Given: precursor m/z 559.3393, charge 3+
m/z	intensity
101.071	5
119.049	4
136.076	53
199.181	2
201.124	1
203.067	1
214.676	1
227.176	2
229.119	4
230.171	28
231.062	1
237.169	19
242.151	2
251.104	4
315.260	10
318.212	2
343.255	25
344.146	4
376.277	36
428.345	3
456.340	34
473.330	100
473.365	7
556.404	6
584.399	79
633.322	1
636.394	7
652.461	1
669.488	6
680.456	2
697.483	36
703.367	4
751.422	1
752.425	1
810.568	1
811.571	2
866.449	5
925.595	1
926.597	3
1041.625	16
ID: (tmt)-IIQLLDDYPK(tmt)
Confidence: confident
Monoisotopic mass: 1674.9962 Da
Share of listed intensity explained: 91%
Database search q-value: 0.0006
Neutral mass: 1674.996 Da
Order taken from the database: none
Peak assignments: 473.330 is y2; 584.399 is b3; 136.076 is immonium Y; 697.483 is b4; 376.277 is y1; 456.340 is b2; 230.171 is whole tag; 343.255 is b1; 237.169 is y2^2; 315.260 is a1; 636.394 is y3; 556.404 is a3; 669.488 is a4; 101.071 is immonium Q; 866.449 is y5; 344.146 is internal LDD; 229.119 is internal LD; 428.345 is a2; 199.181 is internal LL-CO; 680.456 is b4-NH3; 242.151 is internal IQ; 227.176 is internal LL; 925.595 is b6; 231.062 is internal DD; 201.124 is internal LD-CO; 203.067 is internal DD-CO; 751.422 is y4; 810.568 is b5

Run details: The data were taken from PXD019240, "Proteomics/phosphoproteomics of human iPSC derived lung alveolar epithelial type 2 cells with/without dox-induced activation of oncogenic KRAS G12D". Species of origin: Homo sapiens. The sample: strain: iPSC line with NKX2-1 GFP and SFTPC tdTomato reporters; material: iPSC-derived alveolar epithelial type 2 cells; genotype: doxycycline-inducible KRAS G12D in AAVS1; extract: whole proteome; tmt mix: doxycycline vs vehicle. Proteolytic enzyme: trypsin. These spectra were measured on Q Exactive HF-X. Where isotope peaks gave a fragment's charge, it was converted to its singly charged m/z.